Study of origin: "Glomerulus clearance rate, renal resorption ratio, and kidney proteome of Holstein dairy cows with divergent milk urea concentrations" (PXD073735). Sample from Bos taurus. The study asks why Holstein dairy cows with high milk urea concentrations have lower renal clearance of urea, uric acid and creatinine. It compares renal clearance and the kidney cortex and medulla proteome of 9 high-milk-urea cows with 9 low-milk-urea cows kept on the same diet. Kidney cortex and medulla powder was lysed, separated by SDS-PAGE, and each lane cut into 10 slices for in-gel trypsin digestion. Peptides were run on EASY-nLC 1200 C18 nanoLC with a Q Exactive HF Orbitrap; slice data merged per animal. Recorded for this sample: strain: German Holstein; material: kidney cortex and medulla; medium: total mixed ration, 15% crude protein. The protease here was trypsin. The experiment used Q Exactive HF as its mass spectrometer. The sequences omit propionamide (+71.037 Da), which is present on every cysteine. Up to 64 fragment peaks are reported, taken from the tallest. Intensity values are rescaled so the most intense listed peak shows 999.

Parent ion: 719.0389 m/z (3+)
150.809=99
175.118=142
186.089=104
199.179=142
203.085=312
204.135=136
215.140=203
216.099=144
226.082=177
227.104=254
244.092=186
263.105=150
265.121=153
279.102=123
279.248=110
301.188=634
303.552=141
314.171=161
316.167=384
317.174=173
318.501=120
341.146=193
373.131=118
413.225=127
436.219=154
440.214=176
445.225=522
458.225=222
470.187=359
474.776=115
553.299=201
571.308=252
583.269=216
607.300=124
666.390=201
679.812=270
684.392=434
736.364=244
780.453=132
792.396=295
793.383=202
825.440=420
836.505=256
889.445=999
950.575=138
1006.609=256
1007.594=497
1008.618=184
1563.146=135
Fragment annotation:
- 204.135: y2 +GK
- 301.188: y3 +P
- 792.396: y8
- 889.445: y9 +P
- 445.225: y9++
- 679.812: y13++
- 736.364: y14++ +L
- 458.225: b5
- 571.308: b6 +L
- 684.392: b7 +I
- 216.099: y4-NH3++
- 413.225: y9-CH4SO++
- 436.219: y9-H2O++
- 440.214: b5-H2O
- 553.299: b6-H2O
- 666.390: b7-H2O
- 226.082: int(EN-H2O)
- 227.104: int(PE)
- 244.092: int(EN)
- 314.171: int(LGE[Methyl])
- 341.146: int(PEN)
- 470.187: int(PENE)
Candidate: SGLGE[Methyl]LILPENEPGSSIM[Oxidation]PGK
Confidence: very low
Precursor neutral mass: 2154.095 Da